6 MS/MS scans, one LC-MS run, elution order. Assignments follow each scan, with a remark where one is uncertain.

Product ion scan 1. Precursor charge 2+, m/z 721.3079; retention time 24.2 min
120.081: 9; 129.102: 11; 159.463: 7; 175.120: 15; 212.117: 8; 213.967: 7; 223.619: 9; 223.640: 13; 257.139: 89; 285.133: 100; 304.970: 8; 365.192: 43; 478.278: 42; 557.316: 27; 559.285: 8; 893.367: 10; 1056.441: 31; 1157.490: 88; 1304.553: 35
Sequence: FHTTC(cam)FEEGTGR
Estimated confidence: 80%
Lower-ranked matches: n/a
Ions assigned: 175.12 -> y1 | 1056.44 -> y9 | 1157.49 -> y10 | 285.13 -> b2 | 257.14 -> a2 | 120.08 -> Imm-F

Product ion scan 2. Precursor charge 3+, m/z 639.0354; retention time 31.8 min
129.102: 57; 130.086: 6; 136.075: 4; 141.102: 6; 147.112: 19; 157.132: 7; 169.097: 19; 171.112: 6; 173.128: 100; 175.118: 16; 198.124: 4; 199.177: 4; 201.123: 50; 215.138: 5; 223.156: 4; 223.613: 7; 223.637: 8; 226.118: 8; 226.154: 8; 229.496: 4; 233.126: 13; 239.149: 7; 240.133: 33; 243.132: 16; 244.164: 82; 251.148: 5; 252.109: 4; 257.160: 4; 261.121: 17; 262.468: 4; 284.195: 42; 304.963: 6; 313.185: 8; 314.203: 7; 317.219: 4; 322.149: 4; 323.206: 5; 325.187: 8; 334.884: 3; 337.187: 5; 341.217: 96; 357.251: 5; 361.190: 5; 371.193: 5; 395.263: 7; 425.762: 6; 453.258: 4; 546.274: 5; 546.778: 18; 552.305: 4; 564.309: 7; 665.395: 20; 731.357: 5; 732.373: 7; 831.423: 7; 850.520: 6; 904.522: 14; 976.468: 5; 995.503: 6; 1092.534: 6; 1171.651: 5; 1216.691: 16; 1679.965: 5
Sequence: SLLEQKPSKPAAPQVPPK
Estimated confidence: 90%
Lower-ranked matches: n/a
Calculated mass: 1914.0938 Da
Intensity explained: 70%
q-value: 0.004
Protein match: CD2-associated protein (Cd2ap, Q9JLQ0)
Location: 373-390
Taxon: Mus musculus
Ions assigned: 147.11 -> y1 | 244.16 -> y2 | 341.22 -> y3 | 171.11 -> y3++ | 665.40 -> y6 | 904.52 -> y9 | 1216.69 -> y12 | 201.12 -> b2 | 314.20 -> b3 | 129.10 -> y1-H2O | 130.09 -> y1-NH3 | 226.15 -> y2-H2O | 323.21 -> y3-H2O | 173.13 -> a2 | 141.10 -> int PA-CO | 169.10 -> int PA | 198.12 -> int PQ-CO | 215.14 -> int LE-CO | 226.12 -> int PQ | 240.13 -> int PAA | 243.13 -> int LE | 257.16 -> int QK | 313.19 -> int KPS | 325.19 -> int PQV | 337.19 -> int PAAP | 371.19 -> int LEQ | 564.31 -> int PAAPQV

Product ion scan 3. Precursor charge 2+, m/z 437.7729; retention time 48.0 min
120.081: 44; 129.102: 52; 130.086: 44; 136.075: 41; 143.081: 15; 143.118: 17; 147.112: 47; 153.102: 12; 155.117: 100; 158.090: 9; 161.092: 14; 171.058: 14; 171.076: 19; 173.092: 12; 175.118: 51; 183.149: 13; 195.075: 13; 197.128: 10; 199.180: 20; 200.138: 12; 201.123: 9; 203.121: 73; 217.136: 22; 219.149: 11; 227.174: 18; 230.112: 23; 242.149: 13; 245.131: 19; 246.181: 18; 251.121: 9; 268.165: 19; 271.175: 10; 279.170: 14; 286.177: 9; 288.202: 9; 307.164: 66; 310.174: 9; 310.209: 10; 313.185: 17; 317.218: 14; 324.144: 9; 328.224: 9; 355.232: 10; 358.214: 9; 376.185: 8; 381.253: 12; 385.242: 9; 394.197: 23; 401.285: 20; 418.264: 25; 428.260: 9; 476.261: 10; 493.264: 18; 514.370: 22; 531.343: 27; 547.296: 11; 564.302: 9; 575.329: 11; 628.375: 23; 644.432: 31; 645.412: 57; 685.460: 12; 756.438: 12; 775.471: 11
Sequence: VMILTAVK
Estimated confidence: 98%
Lower-ranked matches: n/a
Calculated mass: 873.5358 Da
Intensity explained: 31%
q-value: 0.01
Protein match: E3 ubiquitin-protein ligase SHPRH (Shprh, Q7TPQ3)
Location: 439-446
Taxon: Mus musculus
Ions assigned: 147.11 -> y1 | 246.18 -> y2 | 317.22 -> y3 | 418.26 -> y4 | 531.34 -> y5 | 644.43 -> y6 | 775.47 -> y7 | 129.10 -> y1-H2O | 130.09 -> y1-NH3 | 201.12 -> y4-NH3++ | 203.12 -> a2 | 268.17 -> int LTA-H2O | 286.18 -> int LTA | 310.21 -> int ILT-H2O | 328.22 -> int ILT | 358.21 -> int MIL | 385.24 -> int LTAV

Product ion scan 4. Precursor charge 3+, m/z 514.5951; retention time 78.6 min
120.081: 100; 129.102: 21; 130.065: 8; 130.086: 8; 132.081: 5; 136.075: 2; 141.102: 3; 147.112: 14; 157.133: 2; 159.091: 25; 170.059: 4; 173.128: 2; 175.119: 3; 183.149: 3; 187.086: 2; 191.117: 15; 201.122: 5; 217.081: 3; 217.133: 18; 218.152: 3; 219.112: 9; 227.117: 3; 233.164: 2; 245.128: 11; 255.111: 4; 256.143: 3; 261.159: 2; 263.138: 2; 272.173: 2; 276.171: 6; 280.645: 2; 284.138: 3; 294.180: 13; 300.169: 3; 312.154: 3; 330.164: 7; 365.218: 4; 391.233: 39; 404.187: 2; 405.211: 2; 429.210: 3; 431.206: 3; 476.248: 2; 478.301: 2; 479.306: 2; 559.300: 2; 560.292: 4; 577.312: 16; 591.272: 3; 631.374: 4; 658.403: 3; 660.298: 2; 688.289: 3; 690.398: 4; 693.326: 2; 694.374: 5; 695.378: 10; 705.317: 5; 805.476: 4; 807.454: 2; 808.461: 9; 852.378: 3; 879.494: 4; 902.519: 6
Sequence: none found

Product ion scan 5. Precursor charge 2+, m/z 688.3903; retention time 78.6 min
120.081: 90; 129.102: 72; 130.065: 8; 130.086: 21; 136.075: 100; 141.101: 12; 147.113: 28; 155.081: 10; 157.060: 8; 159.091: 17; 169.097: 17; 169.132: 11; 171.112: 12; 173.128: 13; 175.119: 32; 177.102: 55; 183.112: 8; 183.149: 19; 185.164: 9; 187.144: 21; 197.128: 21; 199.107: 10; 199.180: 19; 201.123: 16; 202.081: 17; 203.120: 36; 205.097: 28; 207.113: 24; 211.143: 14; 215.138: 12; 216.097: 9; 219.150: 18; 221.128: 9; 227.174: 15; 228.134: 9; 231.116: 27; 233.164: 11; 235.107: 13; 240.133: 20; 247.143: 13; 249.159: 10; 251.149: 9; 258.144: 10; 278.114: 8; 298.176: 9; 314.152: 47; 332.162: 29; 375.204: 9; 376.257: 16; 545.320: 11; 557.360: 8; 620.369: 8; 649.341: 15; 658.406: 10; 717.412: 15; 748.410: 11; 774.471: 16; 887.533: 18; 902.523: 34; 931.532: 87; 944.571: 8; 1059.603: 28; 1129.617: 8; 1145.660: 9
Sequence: MVTIPAGSILAFR
Estimated confidence: 40%
Lower-ranked matches: n/a
Ions assigned: 175.12 -> y1 | 931.53 -> y9 | 1145.66 -> y11 | 231.12 -> b2 | 332.16 -> b3 | 314.15 -> b3-H2O | 203.12 -> a2 | 216.10 -> int AGS | 240.13 -> int GSI-H2O | 258.14 -> int GSI | 120.08 -> Imm-F

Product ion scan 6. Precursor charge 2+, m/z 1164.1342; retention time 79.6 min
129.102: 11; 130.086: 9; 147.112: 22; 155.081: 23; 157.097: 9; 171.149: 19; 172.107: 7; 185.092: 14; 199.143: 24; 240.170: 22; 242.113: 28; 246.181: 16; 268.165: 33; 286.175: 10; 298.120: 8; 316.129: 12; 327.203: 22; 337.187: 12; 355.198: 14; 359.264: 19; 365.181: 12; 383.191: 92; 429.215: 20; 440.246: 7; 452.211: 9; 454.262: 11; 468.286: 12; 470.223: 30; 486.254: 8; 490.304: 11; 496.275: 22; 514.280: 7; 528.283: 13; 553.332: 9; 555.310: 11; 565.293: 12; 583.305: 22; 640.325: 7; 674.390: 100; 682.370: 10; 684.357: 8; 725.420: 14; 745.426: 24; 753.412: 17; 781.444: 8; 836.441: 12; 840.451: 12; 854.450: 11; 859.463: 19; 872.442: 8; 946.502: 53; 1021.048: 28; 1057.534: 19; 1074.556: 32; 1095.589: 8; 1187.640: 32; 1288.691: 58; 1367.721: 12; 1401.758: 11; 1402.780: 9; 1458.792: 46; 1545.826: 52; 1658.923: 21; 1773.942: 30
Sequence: not identified

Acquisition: The sample under study is from Mus musculus. Experimental condition: material: male germ cells; fraction: fraction 5. The digesting enzyme was trypsin. Setup: Q Exactive HF, HCD.